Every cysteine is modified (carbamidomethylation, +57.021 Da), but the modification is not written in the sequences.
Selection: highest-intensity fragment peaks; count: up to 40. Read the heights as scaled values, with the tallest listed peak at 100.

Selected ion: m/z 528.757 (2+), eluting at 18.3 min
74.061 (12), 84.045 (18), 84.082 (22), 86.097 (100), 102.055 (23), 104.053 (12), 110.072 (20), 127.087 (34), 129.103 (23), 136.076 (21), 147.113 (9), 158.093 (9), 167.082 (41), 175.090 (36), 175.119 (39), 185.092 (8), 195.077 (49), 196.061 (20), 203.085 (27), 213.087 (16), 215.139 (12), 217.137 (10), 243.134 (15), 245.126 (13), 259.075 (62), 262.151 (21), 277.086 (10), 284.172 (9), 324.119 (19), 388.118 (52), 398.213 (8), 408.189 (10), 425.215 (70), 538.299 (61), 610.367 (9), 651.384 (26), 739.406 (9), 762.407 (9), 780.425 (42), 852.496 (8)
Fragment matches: imm. L/I (86.097); y3 (425.215); b2-H2O (259.075); y4 (538.299); b3-H2O (388.118); y6 (780.425); y1 (175.119); y5 (651.384); a1 (102.055); imm. Y (136.076); y2 (262.151); imm. E-H2O (84.045); b2-CH4SO (213.087); internal EL (243.134); y2-NH3 (245.126); imm. M (104.053); internal EL-CO (215.139); y3-NH3 (408.189); b2 (277.086); y1-NH3 (158.093)
Candidate: EM[Oxidation]ELIYSR, probability 99%
Molecular formula: C45H73N11O16S
Backbone bonds with an ion: 6 of 7
Protein: Major vault protein (Mvp, Q9EQK5)
Location: 767-774
Taxon: Mus musculus
Residues the ladder does not order: E1-M2

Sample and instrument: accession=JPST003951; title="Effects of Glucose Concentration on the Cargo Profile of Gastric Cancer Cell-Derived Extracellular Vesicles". Origin (species): Mus musculus. Sample details: strain: GAN-KP gastric cancer cells; material: extracellular vesicles from conditioned medium. Proteolytic enzyme: trypsin. The measurements were made on Q Exactive.